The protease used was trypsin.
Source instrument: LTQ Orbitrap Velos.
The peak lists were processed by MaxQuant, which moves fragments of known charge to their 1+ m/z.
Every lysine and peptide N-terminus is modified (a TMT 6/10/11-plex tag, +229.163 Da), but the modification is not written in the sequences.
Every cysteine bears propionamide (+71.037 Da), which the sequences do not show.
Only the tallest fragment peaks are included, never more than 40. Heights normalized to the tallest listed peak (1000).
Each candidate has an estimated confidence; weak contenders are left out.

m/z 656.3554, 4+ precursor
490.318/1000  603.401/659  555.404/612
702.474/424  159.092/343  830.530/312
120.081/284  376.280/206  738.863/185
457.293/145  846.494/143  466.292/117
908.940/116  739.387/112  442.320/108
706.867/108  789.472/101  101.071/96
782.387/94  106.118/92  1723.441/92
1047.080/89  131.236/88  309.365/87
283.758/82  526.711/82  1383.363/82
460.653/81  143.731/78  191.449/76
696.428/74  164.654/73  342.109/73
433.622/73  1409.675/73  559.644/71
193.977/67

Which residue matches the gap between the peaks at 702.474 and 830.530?
The match is glutamine (Q): gap 128.056, residue mass 128.059.

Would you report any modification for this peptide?
Yes, list oxidation on M12.

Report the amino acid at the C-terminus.
K, lysine.

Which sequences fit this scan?
VLLFQTQSPEEM[+15.9949]QGWINK
Est. probability: 99%
Also possible: none found

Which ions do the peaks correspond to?
101.071 -> immonium Q, 120.081 -> immonium F, 159.092 -> immonium W, 376.280 -> y1, 442.320 -> b2, 490.318 -> y2, 555.404 -> b3, 603.401 -> y3, 702.474 -> b4, 706.867 -> y10-CH4SO++, 738.863 -> y10++, 782.387 -> y11++, 789.472 -> y4, 830.530 -> b5, 846.494 -> y5

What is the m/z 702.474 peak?
The signal at m/z 702.474 corresponds to b4, namely the first 4 residues (VLLF), charge 1+.

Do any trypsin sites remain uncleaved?
None.

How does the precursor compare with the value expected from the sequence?
The calculated m/z equals 656.3555; accordingly, the error equals -0.2 ppm.